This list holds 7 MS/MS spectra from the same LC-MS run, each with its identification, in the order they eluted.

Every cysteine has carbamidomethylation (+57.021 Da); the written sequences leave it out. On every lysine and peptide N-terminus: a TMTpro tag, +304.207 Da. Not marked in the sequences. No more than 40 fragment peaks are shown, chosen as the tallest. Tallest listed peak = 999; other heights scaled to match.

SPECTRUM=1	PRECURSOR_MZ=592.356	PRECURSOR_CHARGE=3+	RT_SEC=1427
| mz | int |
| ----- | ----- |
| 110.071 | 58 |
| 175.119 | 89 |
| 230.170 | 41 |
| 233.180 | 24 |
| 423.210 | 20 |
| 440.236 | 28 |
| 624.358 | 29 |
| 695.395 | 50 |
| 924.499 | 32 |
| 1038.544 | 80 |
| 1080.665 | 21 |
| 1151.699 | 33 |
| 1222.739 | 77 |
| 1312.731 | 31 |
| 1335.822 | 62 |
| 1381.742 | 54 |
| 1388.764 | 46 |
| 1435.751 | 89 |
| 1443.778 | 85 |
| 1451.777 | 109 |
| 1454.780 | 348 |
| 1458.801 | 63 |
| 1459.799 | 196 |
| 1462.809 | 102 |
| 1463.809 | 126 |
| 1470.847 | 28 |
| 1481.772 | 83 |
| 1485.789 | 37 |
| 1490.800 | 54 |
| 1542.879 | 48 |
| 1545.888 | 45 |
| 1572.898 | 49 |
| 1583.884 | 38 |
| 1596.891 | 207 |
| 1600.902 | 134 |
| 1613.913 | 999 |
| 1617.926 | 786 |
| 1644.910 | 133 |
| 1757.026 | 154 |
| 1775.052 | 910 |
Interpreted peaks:
110.071,Imm-H
175.119,y1
423.210,y3-NH3
440.236,y3
624.358,y5
695.395,y6
924.499,y8
1038.544,y9
1080.665,b4
1151.699,b5
1222.739,b6
1335.822,b7
1775.052,prec
Putative IDs:
- KNTQAALHQR	90%
PTMs: only the fixed ones | Elemental formula: C64[13C]14H133N21[15N]4O21 | From protein: Early endosome antigen 1 (Eea1, A0A8I6AIN6)

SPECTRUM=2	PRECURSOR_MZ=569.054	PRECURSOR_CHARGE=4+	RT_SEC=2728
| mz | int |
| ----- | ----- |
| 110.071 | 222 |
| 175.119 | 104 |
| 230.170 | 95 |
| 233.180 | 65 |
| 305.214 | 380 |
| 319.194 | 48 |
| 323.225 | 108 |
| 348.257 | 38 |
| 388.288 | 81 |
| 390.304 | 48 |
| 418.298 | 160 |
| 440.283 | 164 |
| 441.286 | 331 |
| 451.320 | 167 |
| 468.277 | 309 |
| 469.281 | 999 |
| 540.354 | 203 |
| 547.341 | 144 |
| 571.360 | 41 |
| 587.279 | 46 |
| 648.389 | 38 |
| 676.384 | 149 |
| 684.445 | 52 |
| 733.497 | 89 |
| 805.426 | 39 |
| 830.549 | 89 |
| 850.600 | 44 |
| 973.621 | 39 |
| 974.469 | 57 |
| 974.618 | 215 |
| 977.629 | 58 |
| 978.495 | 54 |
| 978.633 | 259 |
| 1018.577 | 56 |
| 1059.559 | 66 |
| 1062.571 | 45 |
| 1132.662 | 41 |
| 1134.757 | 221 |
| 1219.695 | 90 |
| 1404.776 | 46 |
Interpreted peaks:
175.119,y1
305.214,whole tag
390.304,a1
418.298,b1
547.341,b2
587.279,y5-CH4SO
648.389,a3
676.384,b3
805.426,b4
1132.662,y7-CH4SO
1219.695,y8-CH4SO
1404.776,y10-CH4SO
Putative IDs:
- LEEEGQSLKEEM[+15.9949]AR	90%
PTMs: oxidation on M12 | Elemental formula: C83[13C]14H163N21[15N]4O34S | From protein: Glial fibrillary acidic protein (Gfap, P47819)

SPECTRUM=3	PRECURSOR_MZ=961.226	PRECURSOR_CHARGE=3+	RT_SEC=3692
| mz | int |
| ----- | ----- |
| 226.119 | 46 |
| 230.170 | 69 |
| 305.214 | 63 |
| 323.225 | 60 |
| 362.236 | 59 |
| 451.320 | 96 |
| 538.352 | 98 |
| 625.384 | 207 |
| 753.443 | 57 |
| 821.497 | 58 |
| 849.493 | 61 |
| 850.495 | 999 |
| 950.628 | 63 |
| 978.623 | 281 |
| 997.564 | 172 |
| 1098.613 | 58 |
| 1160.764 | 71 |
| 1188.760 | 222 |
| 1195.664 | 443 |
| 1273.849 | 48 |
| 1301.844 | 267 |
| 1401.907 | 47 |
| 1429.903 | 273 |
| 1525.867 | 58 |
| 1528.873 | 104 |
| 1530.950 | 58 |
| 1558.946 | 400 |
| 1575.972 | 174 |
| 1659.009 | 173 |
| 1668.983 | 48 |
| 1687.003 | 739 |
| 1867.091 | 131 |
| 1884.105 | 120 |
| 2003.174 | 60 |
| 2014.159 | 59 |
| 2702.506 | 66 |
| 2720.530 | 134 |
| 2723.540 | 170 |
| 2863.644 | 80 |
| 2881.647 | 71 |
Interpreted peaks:
226.119,QP internal
305.214,whole tag
362.236,b1
451.320,y1
538.352,y2
625.384,y3
753.443,y4
850.495,y5
950.628,a4
978.623,b4
997.564,y6
1098.613,y7
1160.764,a6
1188.760,b6
1195.664,y8
1273.849,a7
1301.844,b7
1401.907,a8
1429.903,b8
1530.950,a9
1558.946,b9
1659.009,a10
1668.983,b10-H2O
1687.003,b10
1867.091,b12-H2O
2014.159,b13-H2O
2881.647,prec
Putative IDs:
- GPSKPLLQEQPTFPQSSK	99%
PTMs: only the fixed ones | Elemental formula: C112[13C]21H216N26[15N]6O37 | From protein: Adenomatous polyposis coli protein (Apc, P70478)

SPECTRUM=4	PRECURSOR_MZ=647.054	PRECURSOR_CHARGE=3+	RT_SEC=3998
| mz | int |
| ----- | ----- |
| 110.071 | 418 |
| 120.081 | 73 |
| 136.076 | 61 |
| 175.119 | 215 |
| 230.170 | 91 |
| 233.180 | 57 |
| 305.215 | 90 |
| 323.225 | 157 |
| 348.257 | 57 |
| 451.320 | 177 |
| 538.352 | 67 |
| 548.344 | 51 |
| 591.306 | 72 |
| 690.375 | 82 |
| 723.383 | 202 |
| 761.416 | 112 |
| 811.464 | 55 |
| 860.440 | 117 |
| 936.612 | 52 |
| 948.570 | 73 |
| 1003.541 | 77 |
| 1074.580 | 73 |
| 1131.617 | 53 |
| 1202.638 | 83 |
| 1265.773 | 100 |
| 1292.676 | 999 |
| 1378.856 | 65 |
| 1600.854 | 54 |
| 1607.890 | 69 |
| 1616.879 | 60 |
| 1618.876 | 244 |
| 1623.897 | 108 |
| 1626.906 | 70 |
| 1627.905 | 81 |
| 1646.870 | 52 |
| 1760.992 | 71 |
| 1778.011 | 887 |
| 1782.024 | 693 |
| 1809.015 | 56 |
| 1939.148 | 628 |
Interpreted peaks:
175.119,y1
305.215,whole tag
761.416,y7
936.612,b3
1003.541,y9
1074.580,y10
1202.638,y11
1265.773,b6
1378.856,b7
1939.148,prec
Putative IDs:
- KQALESILASDR	90%
PTMs: only the fixed ones | Elemental formula: C72[13C]14H149N19[15N]4O26

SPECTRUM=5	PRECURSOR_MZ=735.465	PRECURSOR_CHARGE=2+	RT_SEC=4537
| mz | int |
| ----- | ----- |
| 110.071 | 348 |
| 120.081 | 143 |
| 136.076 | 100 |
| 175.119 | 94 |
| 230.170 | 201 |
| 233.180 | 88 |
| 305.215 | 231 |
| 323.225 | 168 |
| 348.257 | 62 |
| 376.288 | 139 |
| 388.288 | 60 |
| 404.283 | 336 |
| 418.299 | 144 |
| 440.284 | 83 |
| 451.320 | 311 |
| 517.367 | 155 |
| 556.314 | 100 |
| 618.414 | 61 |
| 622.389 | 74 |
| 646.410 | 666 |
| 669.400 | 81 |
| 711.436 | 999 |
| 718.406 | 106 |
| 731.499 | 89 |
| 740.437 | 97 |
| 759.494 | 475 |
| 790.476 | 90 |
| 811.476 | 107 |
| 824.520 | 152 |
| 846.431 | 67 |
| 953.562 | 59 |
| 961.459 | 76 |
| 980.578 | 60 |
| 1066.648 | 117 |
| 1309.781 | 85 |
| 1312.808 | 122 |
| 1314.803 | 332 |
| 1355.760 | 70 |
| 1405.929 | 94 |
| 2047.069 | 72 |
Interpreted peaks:
136.076,Imm-Y
305.215,whole tag
376.288,a1
404.283,b1
451.320,y1
517.367,b2
618.414,a3
646.410,b3
711.436,y3
731.499,a4
759.494,b4
824.520,y4
953.562,y5
1066.648,y6
Putative IDs:
- VLELYPK	95%
PTMs: only the fixed ones | Elemental formula: C58[13C]14H118N10[15N]4O17

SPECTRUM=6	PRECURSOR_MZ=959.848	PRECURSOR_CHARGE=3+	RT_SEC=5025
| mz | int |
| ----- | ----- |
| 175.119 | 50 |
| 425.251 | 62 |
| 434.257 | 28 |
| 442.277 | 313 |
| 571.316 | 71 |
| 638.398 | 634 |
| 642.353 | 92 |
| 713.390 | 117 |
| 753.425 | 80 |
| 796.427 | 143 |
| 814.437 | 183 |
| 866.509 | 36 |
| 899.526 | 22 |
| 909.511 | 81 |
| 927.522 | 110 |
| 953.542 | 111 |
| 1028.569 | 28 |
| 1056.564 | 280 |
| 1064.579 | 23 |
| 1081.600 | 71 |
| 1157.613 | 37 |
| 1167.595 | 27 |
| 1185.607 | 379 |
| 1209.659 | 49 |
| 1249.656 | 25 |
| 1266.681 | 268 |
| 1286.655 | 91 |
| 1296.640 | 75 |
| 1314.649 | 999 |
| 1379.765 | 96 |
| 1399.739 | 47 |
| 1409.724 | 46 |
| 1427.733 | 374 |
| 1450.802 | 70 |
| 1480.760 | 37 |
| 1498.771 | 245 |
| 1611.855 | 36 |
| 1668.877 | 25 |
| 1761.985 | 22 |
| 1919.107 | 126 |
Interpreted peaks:
175.119,y1
425.251,y4-NH3
434.257,b1
442.277,y4
571.316,b2
638.398,y6
642.353,b3
713.390,b4
753.425,y7
796.427,b5-H2O
814.437,b5
866.509,y8
899.526,a6
909.511,b6-H2O
927.522,b6
953.542,y9
1028.569,a7
1056.564,b7
1064.579,y10-NH3
1081.600,y10
1157.613,a8
1167.595,b8-H2O
1185.607,b8
1209.659,y11
1249.656,y12-NH3
1266.681,y12
1286.655,b22-H2O++
1296.640,b9-H2O
1314.649,b9
1379.765,y13
1399.739,a10
1409.724,b10-H2O
1427.733,b10
1450.802,y14
1480.760,b11-H2O
1498.771,b11
1611.855,b12
1668.877,b13
Putative IDs:
- EHAATLEEELALGQQSLDPVPGLR	99%
PTMs: only the fixed ones | Elemental formula: C119[13C]7H206N32[15N]2O42 | From protein: Protein O-linked-mannose beta-1,4-N-acetylglucosaminyltransferase 2 (Pomgnt2, Q5NDF0)

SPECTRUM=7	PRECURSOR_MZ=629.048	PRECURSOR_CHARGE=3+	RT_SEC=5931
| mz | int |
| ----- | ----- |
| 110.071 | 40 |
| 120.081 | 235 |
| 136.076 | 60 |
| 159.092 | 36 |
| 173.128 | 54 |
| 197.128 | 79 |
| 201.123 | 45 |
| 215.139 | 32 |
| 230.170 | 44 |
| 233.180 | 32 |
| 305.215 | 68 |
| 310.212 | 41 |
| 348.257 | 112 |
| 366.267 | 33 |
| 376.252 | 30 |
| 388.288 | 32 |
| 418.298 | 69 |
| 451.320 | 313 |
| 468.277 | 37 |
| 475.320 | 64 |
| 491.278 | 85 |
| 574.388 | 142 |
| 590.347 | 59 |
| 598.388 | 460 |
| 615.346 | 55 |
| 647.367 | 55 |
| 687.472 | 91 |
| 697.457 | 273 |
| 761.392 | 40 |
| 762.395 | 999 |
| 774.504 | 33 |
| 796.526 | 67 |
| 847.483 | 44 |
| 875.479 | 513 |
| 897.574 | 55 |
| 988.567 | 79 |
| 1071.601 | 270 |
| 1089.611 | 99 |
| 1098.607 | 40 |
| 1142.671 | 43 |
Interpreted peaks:
120.081,Imm-F
173.128,TV-CO internal
197.128,LT-H2O internal
201.123,TV internal
215.139,LT internal
305.215,whole tag
451.320,y1
491.278,b2
590.347,b3
598.388,y2
647.367,b4
697.457,y3
762.395,b5
796.526,y4
847.483,a6
875.479,b6
897.574,y5
988.567,b7
1071.601,b8-H2O
1089.611,b8
Putative IDs:
- GEVGDILTVVFK	99%
PTMs: only the fixed ones | Elemental formula: C75[13C]14H147N15[15N]4O24 | From protein: Hephaestin (Heph, Q920H8)

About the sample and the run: The sample originates from Rattus norvegicus. Sample details: material: hippocampus; time: aged (70 weeks old at start); tmt mix: ethanol gavage and water gavage rats; fraction: 13. The proteins were cleaved with trypsin. The instrument in this experiment was Q Exactive HF.